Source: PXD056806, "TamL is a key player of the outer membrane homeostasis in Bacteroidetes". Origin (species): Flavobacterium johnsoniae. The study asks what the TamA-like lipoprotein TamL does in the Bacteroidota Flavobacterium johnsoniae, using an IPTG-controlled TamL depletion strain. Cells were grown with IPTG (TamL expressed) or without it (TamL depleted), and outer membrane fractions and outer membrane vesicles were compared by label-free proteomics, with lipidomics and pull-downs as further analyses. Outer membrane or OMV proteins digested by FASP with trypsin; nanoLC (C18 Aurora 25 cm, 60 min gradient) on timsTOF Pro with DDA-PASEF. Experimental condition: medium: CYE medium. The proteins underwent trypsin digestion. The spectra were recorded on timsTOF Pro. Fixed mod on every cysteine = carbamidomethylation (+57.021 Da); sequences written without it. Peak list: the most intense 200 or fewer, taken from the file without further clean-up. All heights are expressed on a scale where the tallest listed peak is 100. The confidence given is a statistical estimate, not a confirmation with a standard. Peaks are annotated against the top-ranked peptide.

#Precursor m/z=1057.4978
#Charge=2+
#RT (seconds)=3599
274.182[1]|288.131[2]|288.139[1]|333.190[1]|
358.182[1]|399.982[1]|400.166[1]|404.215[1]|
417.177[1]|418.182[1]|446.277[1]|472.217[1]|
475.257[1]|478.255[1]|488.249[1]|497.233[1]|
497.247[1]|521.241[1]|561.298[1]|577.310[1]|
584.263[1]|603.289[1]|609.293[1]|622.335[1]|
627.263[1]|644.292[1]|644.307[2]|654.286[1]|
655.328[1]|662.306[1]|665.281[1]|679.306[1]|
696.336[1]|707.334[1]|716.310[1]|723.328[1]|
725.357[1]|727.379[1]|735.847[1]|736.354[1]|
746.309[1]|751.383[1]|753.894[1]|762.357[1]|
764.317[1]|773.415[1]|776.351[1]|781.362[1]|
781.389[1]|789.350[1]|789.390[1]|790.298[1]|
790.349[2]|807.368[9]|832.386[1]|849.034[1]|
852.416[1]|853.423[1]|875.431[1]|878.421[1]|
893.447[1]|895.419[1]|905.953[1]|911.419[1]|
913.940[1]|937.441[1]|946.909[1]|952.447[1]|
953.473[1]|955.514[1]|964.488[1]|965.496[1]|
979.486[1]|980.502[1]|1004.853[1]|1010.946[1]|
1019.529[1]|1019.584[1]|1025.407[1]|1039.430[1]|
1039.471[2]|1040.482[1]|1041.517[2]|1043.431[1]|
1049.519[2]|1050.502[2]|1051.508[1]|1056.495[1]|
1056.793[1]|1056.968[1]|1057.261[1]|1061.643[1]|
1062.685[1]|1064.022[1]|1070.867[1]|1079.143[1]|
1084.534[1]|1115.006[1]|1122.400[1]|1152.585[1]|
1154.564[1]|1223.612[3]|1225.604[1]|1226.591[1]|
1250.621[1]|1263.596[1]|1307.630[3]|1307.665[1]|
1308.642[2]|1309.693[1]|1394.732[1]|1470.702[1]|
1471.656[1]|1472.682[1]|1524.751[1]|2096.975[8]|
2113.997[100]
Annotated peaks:
y3 +TGR 333.190
y4 +L 446.277
y5 +D 561.298
y7 +QY 852.416
y8 +T 953.473
y11 +PQE 1307.630
y12 +Y 1470.702
y12^2+ 735.847
y15^2+ +EVQ 913.940
b2 +WT 288.131
b3 +E 417.177
b5 +VQ 644.307
b6 +Y 807.368
y6-NH3 707.334
b6-H2O 789.350
b6-NH3 790.349
p 2113.997
b3 M+1 418.182
y11 M+1 1308.642
Top hit: WTEVQYPQETQYDLTGR
Confidence: very likely, 90%
Chemical formula: C94H136N24O32 | Calculated mass: 2112.9752 Da | Mass error: +2.7 ppm | Matched intensity: 65%